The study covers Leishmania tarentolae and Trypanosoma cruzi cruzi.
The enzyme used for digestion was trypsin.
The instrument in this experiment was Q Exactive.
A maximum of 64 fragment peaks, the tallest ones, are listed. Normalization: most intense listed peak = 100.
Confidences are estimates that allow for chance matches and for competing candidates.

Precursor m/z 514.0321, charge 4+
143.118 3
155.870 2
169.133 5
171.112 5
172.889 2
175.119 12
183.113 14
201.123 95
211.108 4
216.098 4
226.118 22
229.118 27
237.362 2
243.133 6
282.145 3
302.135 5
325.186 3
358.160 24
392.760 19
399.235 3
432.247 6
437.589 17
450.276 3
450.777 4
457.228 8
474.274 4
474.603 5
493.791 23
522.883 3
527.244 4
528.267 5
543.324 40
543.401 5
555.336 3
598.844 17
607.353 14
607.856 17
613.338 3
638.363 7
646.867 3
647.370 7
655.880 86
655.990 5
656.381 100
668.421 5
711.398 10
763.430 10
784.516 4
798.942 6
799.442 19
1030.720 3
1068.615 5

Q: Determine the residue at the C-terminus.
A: Arginine [R].

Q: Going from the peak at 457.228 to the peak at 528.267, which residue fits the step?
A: Measured gap 71.039 versus residue mass 71.037: a match to alanine (A).

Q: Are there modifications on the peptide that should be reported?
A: None.

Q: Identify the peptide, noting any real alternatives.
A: DLEVASQPQVSDVLAVARR - 99%

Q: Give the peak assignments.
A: 656.381 [y12^2+ isotope]; 201.123 [a2]; 655.880 [y12^2+]; 543.324 [y10^2+]; 229.118 [b2]; 358.160 [b3]; 493.791 [y9^2+]; 226.118 [internal QP]; 392.760 [y7^2+]; 437.589 [y12^3+]; 598.844 [y11-NH3^2+]; 607.856 [y11^2+ isotope]; 607.353 [y11^2+]; 175.119 [y1]; 763.430 [y14^2+]; 711.398 [y13-NH3^2+]; 457.228 [b4]; 647.370 [y12-NH3^2+]; 243.133 [internal LE]; 798.942 [y15^2+]; 528.267 [b5]; 1068.615 [y10-NH3]; 171.112 [internal VA]; 302.135 [internal VSD]; 668.421 [y6-NH3]; 216.098 [internal SQ]; 211.108 [b2-H2O]; 527.244 [internal PQVSD]; 784.516 [y7]; 555.336 [y5-NH3]; 325.186 [internal PQV]; 450.276 [y8^2+]; 143.118 [internal VA-CO]